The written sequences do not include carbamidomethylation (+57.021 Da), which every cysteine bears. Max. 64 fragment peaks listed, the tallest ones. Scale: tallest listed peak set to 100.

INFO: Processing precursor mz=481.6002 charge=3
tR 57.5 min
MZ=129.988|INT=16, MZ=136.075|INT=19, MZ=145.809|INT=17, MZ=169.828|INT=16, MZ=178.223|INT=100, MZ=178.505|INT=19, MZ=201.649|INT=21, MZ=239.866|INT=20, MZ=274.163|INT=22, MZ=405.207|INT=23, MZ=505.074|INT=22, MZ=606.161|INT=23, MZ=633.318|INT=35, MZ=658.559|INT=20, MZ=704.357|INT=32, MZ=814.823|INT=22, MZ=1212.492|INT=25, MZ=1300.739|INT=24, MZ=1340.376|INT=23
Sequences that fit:
  AALLEQLAEVTER | 0.90
Modified residues: none; Formula: C62H107N17O22; Calculated mass: 1441.7777 Da; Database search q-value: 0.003; Taxon: Mycolicibacterium smegmatis; Precursor neutral mass: 1441.779 Da; Order not shown by the fragments: A1-L7, E9-V10, T11-R13
Peak identities: y(3) at 405.21; y(5) at 633.32; y(6) at 704.36

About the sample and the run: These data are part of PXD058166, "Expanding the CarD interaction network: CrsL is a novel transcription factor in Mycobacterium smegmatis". The origin of the sample is Mycolicibacterium smegmatis. The proteins were cleaved with trypsin. For these measurements the instrument was Orbitrap Fusion Lumos and fragmentation was done by HCD.